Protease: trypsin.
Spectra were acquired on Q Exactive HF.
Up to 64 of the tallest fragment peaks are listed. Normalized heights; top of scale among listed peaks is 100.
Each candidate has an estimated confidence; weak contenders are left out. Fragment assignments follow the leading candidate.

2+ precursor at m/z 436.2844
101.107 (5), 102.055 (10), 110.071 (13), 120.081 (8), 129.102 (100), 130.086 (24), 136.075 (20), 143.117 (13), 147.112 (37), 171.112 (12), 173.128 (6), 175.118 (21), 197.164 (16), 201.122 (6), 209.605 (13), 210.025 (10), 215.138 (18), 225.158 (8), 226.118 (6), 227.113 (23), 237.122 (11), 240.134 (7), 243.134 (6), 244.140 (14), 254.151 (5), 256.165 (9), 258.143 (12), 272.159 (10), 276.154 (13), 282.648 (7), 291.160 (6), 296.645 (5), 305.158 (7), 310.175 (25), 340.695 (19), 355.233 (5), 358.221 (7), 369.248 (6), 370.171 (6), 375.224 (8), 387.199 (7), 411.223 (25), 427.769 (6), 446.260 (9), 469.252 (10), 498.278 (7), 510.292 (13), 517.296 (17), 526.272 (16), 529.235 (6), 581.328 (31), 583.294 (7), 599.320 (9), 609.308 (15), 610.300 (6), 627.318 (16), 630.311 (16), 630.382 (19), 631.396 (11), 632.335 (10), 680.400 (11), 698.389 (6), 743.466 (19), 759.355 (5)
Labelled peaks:
147.112  y1
276.154  y2
375.224  y3
446.260  y4
517.296  y5
630.382  y6
743.466  y7
129.102  y1-H2O
130.086  y1-NH3
258.143  y2-H2O
225.158  b2-NH3
101.107  a1
427.769  precursor-NH3(2+)
256.165  int IAA
355.233  int IAAV
369.248  int LIAA
102.055  imm. E
Proposed sequence: KLIAAVEK
Probability correct: 99%
PTMs: none; Calculated monoisotopic mass: 870.5539 Da; Precursor error: +0.5 ppm; Intensity explained: 36%; Order not fixed by the main ion series: none